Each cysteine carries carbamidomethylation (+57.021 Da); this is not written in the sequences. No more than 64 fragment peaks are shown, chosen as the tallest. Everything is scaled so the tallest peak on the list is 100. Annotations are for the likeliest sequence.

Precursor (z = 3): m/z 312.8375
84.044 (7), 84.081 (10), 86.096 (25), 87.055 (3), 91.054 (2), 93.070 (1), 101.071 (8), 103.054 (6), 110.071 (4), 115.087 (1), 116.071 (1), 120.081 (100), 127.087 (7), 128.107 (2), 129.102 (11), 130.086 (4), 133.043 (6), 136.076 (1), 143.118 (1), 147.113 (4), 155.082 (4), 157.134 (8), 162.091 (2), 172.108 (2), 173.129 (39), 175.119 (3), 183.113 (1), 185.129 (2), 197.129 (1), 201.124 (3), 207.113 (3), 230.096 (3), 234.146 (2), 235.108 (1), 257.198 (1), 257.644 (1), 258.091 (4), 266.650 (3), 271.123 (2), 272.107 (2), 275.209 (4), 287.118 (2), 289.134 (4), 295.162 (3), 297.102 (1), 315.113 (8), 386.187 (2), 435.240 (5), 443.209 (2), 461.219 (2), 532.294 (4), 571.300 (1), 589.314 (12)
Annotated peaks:
84.08: Imm-K-NH3
86.10: Imm-L/I
120.08: Imm-F
127.09: GP-CO internal
129.10: y1-H2O
130.09: y1-NH3
133.04: Imm-C(cam)
147.11: y1
155.08: GP internal
173.13: SL-CO internal
183.11: SL-H2O internal
201.12: SL internal
207.11: a2
230.10: PC-CO internal
235.11: b2
257.20: y2-H2O
258.09: PC internal
266.65: y4^2
275.21: y2
289.13: CK internal
295.16: y5^2
315.11: GPC internal
386.19: PCK internal
435.24: y3
443.21: GPCK internal
532.29: y4
589.31: y5
Proposed sequence: FSLGPCKK, 0.99
Mods: only the fixed ones; Theoretical neutral mass: 935.4899 Da; Matched intensity: 80%; Taxon: Toxoplasma gondii; Order not shown by the fragments: F1-S2

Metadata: The material is from Toxoplasma gondii ME49. The sample: strain: ME49; extract: in-gel tryptic digest. Enzymatic digestion was performed using trypsin. The spectra were recorded on Orbitrap Eclipse.